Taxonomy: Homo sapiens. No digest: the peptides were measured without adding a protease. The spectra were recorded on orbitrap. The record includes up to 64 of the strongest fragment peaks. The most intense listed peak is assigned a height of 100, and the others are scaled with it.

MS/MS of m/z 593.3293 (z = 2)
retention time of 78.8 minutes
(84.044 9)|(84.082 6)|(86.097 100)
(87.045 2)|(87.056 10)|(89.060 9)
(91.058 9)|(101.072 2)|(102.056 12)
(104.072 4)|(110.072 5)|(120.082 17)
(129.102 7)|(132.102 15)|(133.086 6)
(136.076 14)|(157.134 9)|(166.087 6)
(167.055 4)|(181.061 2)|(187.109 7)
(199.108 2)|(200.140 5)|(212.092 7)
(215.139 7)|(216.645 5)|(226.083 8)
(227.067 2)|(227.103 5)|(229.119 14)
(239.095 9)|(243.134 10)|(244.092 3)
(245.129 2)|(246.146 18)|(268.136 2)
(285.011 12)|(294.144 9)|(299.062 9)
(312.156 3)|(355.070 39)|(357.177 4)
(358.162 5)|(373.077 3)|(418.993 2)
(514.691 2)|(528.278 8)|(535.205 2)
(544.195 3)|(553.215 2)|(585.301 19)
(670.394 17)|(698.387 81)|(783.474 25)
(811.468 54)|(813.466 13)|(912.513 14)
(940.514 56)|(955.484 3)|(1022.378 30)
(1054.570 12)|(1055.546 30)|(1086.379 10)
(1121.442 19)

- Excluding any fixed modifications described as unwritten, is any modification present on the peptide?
  No.

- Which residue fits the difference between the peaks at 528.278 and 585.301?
  The spacing comes out at 57.023. That corresponds to glycine (G), residue mass 57.021.

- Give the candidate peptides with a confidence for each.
  REIEGLLENI, probability 99%

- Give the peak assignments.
  86.097 Imm-L/I
698.387 b6
940.514 b8
811.468 b7
783.474 a7
585.301 b5
246.146 y2
670.394 a6
132.102 y1
229.119 y2-NH3
912.513 a8
102.056 Imm-E
243.134 internal EI
87.056 Imm-N
84.044 Imm-E-H2O
226.083 internal EN-H2O
528.278 b4
215.139 internal EI-CO
358.162 y3-NH3
357.177 y3-H2O
244.092 internal EN

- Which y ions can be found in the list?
  y1 and y2.

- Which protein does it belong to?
  Kinesin-like protein KIF3A (KIF3A, Q9Y496), residues 569 to 578.

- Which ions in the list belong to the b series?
  b4, b5, b6, b7 and b8.